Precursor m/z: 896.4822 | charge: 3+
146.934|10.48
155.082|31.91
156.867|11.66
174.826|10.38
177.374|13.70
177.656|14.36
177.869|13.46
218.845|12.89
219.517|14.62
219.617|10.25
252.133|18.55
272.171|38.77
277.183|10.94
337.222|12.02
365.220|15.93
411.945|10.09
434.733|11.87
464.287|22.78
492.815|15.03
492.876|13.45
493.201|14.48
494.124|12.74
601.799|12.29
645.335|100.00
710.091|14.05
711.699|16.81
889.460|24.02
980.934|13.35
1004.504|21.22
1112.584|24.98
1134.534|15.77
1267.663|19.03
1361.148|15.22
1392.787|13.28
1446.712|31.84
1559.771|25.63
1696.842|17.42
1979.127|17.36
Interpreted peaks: [(155.082, "b2"), (252.133, "b3"), (272.171, "y2"), (337.222, "a4"), (365.220, "b4"), (464.287, "b5"), (645.335, "y5"), (889.460, "y7"), (1004.504, "y8"), (1112.584, "y19^2+"), (1446.712, "y12"), (1559.771, "y13"), (1696.842, "y14")]
Best candidate: GPPIVLEATLHLAEIEDMLPFEPR
Probability correct: 0.90
Alternatives: none
Molecular formula: C123H195N29O36S; Mass error: +7.7 ppm; Cleavages seen: 11 of 23; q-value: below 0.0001; Source protein: Inactive tyrosine-protein kinase 7 (Ptk7, Q8BKG3); Precursor neutral mass: 2686.425 Da

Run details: Source species: Mus musculus. The proteins had been digested by trypsin. Run on Q Exactive, fragmented with HCD.